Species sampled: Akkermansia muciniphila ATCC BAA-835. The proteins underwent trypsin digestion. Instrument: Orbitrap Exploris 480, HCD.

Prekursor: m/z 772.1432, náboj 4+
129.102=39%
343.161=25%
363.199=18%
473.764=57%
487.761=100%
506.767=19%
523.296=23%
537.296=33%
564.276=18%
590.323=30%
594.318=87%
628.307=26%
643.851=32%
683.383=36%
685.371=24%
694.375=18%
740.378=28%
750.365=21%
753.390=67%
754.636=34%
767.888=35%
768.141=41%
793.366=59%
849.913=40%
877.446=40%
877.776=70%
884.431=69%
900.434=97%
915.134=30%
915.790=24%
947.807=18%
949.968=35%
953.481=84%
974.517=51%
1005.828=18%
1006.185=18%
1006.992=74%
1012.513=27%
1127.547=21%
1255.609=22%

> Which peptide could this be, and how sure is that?
AGVDLARPGHVNVTLSNEGADKMYNLTSR
Chance of being right: 99%

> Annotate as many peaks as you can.
b10²⁺ 487.761
y16²⁺ 900.434
b12²⁺ 594.318
y26³⁺ 953.481
y18²⁺ 1006.992
y24³⁺ isotope 877.776
y7 884.431
y6 753.390
y14²⁺ 793.366
b10 974.517
parent-NH3⁴⁺ isotope 768.141
y15²⁺ 849.913
y24³⁺ 877.446
b7 683.383
y17²⁺ 949.968
parent-NH3⁴⁺ 767.888
b11²⁺ 537.296
b13²⁺ 643.851
y5 590.323
y25³⁺ 915.134
y8 1012.513
y11²⁺ 628.307
b4 343.161
b14-H2O²⁺ 685.371
y11 1255.609
y9 1127.547
y20³⁺ 750.365
y8²⁺ 506.767
b14²⁺ 694.375
y3 363.199
y9²⁺ 564.276

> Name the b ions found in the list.
b4, b7, b10, b11, b12, b13 and b14.

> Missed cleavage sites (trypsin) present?
Yes, 1; the enzyme did not cut after K22.

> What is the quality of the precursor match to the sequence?
By calculation the m/z is 772.1425, which means an error of +0.8 ppm.

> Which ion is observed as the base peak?
That peak, m/z 487.761, is b10²⁺: the first 10 residues (AGVDLARPGH), charge 2+.